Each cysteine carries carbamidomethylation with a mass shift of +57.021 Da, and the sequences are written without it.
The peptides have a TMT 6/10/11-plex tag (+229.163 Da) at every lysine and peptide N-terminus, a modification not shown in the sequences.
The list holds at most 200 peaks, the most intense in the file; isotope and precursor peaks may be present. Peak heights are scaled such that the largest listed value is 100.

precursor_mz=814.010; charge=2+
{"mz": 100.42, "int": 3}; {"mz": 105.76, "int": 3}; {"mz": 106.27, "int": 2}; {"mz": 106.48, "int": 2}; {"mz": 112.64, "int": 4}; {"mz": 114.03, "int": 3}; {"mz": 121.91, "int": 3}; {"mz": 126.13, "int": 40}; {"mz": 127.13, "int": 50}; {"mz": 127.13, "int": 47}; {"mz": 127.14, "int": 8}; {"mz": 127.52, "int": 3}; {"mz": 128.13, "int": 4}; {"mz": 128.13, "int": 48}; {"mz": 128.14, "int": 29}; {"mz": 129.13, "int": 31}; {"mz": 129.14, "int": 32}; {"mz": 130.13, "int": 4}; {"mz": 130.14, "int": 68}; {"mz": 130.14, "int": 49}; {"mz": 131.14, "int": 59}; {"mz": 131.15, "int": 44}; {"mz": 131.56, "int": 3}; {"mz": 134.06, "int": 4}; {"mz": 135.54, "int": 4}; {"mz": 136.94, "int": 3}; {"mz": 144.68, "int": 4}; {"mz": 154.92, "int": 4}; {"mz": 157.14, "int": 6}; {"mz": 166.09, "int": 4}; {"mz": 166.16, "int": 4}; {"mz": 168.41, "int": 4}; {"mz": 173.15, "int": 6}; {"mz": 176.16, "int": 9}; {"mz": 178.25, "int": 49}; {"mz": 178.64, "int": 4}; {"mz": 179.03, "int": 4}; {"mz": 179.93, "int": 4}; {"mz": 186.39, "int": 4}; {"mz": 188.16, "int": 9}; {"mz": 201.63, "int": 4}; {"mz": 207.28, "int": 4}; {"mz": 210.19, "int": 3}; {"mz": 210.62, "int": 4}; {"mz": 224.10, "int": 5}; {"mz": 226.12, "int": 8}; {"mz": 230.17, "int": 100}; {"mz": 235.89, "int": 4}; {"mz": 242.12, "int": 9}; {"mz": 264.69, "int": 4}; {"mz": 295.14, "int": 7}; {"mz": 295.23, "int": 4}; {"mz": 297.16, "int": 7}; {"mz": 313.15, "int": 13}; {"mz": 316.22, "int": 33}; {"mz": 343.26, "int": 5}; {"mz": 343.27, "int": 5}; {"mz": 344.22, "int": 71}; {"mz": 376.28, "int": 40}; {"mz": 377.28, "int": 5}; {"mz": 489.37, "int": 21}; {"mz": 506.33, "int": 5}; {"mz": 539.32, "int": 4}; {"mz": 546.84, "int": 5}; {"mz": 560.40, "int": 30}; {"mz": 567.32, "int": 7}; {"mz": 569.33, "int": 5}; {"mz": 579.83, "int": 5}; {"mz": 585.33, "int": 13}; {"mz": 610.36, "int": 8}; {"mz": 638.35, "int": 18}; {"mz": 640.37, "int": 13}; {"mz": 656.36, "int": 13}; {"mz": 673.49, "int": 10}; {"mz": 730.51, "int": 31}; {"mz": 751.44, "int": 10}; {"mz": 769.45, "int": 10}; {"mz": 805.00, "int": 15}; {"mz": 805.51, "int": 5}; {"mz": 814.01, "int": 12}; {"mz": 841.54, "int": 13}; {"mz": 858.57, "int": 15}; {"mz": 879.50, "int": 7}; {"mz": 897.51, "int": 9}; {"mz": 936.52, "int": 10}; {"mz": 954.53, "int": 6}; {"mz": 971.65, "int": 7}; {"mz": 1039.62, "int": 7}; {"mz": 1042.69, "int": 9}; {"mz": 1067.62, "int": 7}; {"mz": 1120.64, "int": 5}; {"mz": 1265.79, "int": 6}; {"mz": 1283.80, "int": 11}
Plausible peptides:
1. NP(ox)QAIQGLALK (confidence 75%)
Fragment matches: 126.13 [tag reporter] | 127.13 [tag reporter] | 127.13 [tag reporter] | 127.14 [tag reporter] | 128.13 [tag reporter] | 128.13 [tag reporter] | 128.14 [tag reporter] | 129.13 [tag reporter] | 129.14 [tag reporter] | 130.13 [tag reporter] | 130.14 [tag reporter] | 130.14 [tag reporter] | 131.14 [tag reporter] | 131.15 [tag reporter] | 230.17 [whole tag] | 242.12 [P(ox)Q internal] | 313.15 [P(ox)QA internal] | 316.22 [a1] | 344.22 [b1] | 376.28 [y1] | 377.28 [y1 M+1] | 489.37 [y2] | 560.40 [y3] | 567.32 [b3-H2O] | 585.33 [b3] | 638.35 [b4-H2O] | 656.36 [b4] | 673.49 [y4] | 730.51 [y5] | 751.44 [b5-H2O] | 769.45 [b5] | 805.00 [p-H2O²⁺] | 805.51 [p-H2O²⁺ M+1] | 814.01 [p²⁺] | 841.54 [y6-NH3] | 858.57 [y6] | 879.50 [b6-H2O] | 897.51 [b6] | 936.52 [b7-H2O] | 954.53 [b7] | 971.65 [y7] | 1039.62 [a8] | 1042.69 [y8] | 1067.62 [b8] | 1120.64 [b9-H2O] | 1283.80 [y10]

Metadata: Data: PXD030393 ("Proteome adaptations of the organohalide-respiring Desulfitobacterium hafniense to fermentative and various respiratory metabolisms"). The biological source of the sample is Desulfitobacterium hafniense DCB-2. The proteins underwent trypsin digestion. Setup: Orbitrap Fusion Lumos, HCD.